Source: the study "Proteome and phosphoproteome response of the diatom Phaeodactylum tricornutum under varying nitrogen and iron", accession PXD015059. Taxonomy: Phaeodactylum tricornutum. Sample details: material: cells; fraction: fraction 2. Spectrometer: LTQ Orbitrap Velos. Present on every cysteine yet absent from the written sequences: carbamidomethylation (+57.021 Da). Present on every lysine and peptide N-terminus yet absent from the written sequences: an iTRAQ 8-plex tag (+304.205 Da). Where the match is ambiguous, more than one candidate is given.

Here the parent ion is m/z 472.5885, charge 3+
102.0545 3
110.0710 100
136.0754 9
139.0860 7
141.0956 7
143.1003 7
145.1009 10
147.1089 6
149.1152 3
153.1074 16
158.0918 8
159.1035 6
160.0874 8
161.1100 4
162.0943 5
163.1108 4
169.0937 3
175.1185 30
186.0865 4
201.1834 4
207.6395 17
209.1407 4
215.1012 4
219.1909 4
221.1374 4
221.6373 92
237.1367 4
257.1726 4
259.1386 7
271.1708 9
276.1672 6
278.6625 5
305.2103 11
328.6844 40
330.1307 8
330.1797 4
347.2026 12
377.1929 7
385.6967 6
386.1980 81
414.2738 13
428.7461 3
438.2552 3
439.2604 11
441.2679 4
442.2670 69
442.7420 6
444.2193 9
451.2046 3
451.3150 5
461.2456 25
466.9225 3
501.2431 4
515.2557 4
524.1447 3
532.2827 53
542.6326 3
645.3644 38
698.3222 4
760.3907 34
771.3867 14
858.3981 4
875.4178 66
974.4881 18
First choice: HVDDLANATR
Match confidence: 0.99
Mods: only the fixed ones | Molecular formula: C52[13C]7H98N19[15N]O20 | Matched intensity: 80% | Bonds covered: 9 of 9 | Residues the ladder does not order: none
Fragment annotation: 110.0710 (Imm-H), 221.6373 (b1(2+)), 386.1980 (b4(2+)), 442.2670 (b1), 875.4178 (y8), 532.2827 (y5), 328.6844 (b3(2+)), 645.3644 (y6), 760.3907 (y7), 175.1185 (y1), 461.2456 (y4), 974.4881 (y9), 771.3867 (b4), 414.2738 (a1), 347.2026 (y3), 305.2103 (whole tag), 271.1708 (b2(2+)), 444.2193 (y4-NH3), 158.0918 (y1-NH3), 330.1307 (internal-VDD), 377.1929 (b4-H2O(2+)), 259.1386 (y2-NH3), 442.7420 (b5(2+)), 276.1672 (y2), 858.3981 (y8-NH3), 215.1012 (internal-VD), 515.2557 (y5-NH3), 330.1797 (y3-NH3), 186.0865 (internal-AN)